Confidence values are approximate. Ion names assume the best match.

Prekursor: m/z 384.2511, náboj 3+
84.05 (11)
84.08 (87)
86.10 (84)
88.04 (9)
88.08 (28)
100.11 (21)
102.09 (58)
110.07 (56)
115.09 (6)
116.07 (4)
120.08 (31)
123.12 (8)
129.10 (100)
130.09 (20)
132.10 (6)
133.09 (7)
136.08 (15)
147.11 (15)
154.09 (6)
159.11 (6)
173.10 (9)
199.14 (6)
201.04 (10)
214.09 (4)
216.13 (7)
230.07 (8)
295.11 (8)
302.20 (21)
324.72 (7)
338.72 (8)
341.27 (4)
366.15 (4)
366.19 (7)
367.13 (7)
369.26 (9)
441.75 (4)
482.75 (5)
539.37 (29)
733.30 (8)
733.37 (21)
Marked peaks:
147.11	y1
369.26	b3
539.37	b5
338.72	b6(2+)
129.10	y1-18
130.09	y1-17
120.08	b2-17(2+)
341.27	a3
84.08	K-17 immonium
86.10	L/I immonium
110.07	H immonium
Interpretation: RVLIGHISKK
Probability correct: 0.90
Molecular formula: C52H95N17O12
Monoisotopic mass: 1149.7346 Da
Error: -2.7 ppm
Backbone bonds with an ion: 4 of 9
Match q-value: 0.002
Protein match: General transcription factor 3C polypeptide 4 (GTF3C4, Q9UKN8)
Protein positions: 728-737
Organism: Homo sapiens
Precursor neutral mass: 1149.731 Da

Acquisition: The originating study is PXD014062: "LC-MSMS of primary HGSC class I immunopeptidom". The material is from Homo sapiens. Sample conditions: material: ovarian tumor tissue; clinical group: high-grade serous ovarian carcinoma; extract: MHC class I immunoprecipitated peptides (W6/32). No protease digestion was performed before the peptides were measured. The instrument was Q Exactive HF.